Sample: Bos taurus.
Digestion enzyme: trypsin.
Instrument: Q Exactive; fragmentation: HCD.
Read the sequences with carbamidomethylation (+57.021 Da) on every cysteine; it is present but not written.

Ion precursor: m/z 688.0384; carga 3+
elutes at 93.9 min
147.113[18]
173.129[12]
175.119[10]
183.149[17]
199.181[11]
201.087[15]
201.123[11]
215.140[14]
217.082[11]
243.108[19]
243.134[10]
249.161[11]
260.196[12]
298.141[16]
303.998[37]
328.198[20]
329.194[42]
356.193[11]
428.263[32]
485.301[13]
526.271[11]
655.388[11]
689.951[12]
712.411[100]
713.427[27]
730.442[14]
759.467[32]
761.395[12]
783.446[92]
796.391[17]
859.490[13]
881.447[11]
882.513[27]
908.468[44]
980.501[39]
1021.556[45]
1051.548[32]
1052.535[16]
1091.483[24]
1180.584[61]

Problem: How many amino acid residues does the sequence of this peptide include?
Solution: Residue count: 20.

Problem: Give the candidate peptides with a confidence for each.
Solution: DTVITHELAAEVAGNLVGPR, firm

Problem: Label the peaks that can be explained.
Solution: 175.119 -> y1, 329.194 -> y3, 428.263 -> y4, 655.388 -> y6, 328.198 -> y6^2, 712.411 -> y7, 783.446 -> y8, 882.513 -> y9, 217.082 -> b2, 796.391 -> b7, 980.501 -> b9, 1051.548 -> b10, 526.271 -> b10^2, 1180.584 -> b11, 298.141 -> b3-H2O, 173.129 -> int(TV-CO), 201.087 -> int(AE), 201.123 -> int(TV), 215.140 -> int(IT), 243.108 -> int(AGN), 243.134 -> int(EL), 356.193 -> int(AGNL)

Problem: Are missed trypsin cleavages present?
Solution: None were missed.

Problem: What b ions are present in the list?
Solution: b2, b7, b9, b10 and b11.